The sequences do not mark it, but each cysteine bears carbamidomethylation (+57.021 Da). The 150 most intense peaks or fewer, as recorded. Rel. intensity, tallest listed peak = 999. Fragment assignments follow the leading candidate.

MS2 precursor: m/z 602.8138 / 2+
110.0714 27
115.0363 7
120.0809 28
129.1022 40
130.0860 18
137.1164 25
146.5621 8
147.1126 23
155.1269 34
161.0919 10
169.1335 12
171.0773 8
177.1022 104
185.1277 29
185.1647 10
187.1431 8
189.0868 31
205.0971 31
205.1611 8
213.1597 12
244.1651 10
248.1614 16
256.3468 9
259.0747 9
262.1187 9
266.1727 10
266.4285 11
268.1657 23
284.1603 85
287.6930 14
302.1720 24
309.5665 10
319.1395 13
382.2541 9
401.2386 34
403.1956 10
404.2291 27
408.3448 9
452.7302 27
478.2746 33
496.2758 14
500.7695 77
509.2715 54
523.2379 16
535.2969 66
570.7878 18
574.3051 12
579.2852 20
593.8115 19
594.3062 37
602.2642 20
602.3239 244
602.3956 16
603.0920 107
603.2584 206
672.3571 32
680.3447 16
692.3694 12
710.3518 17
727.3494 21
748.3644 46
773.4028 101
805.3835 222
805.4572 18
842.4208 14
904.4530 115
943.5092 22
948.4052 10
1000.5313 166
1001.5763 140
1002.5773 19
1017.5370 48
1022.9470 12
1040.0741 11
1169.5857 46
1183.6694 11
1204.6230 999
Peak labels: immonium H (110.0714); immonium F (120.0809); y1-H2O (137.1164); y1 (155.1269); a2 (177.1022); b2 (205.0971); b3 (262.1187); b4 (319.1395); y4 (478.2746); y10²⁺ (500.7695); y5 (535.2969); y11²⁺ (574.3051); parent-H2O²⁺ (593.8115); parent-NH3²⁺ (594.3062); y6 (672.3571); b8 (727.3494); y7 (773.4028); y9 (943.5092); y10 (1000.5313); parent (1204.6230)
Proposed sequence: GFGGITHGPPEK[+8.0142], 99%
Modified residues: a heavy SILAC label on K12
Monoisotopic mass: 1203.6128 Da
Observed mass: 1203.613 Da

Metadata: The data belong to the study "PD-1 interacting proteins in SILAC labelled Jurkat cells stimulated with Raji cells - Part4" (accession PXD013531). The sample was sourced from Homo sapiens. Conditions of this sample: strain: Jurkat T cells with heavy-labelled Raji B cells; material: PD-1-OST affinity-purified complexes from cell lysate; extract: Strep-Tactin affinity purification. Protein cleavage by trypsin. Instrument used: Orbitrap Fusion Lumos. Multiply charged fragments may be listed at their singly charged m/z, since the data were charge-deconvoluted.